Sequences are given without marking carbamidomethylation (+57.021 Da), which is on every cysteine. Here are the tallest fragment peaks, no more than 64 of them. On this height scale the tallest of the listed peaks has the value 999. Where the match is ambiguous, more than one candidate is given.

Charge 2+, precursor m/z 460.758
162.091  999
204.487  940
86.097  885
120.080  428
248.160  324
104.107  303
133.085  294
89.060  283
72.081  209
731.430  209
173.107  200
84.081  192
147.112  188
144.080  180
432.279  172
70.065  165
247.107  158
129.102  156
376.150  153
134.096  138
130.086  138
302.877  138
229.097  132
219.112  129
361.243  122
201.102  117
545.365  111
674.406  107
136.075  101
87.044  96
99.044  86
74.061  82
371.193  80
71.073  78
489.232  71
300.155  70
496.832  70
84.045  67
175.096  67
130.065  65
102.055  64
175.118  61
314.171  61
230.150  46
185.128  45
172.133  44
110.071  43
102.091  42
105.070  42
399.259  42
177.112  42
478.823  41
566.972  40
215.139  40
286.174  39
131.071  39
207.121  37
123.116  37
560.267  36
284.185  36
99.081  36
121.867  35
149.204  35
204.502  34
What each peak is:
147.112	y1
248.160	y2
361.243	y3
432.279	y4
545.365	y5
674.406	y6
731.430	y7
247.107	b2
376.150	b3
489.232	b4
560.267	b5
129.102	y1-H2O
130.086	y1-NH3
230.150	y2-H2O
229.097	b2-H2O
162.091	a1
219.112	a2
185.128	int(LA)
215.139	int(LT)
286.174	int(ALT)
300.155	int(GEL)
314.171	int(ELA)
371.193	int(GELA)
399.259	int(LALT)
74.061	imm. T
84.045	imm. E-H2O
84.081	imm. K-NH3
86.097	imm. L/I
102.055	imm. E
120.080	imm. F
Best candidate: (+42.01)-FGELALTK (90%)
PTMs: acetylation on the N-terminus; Chemical formula: C43H69N9O13; Theoretical neutral mass: 919.5015 Da; Share of listed intensity explained: 56%; Cleavages seen: 7 of 7; Protein's organism: Mus musculus; Neutral mass: 919.501 Da

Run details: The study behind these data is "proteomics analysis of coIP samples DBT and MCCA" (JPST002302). Source species: Mus musculus. Sample conditions: treatment: anti-MCCA antibody pull-down. The digesting enzyme was trypsin. Note that the data were acquired on Q Exactive with HCD fragmentation.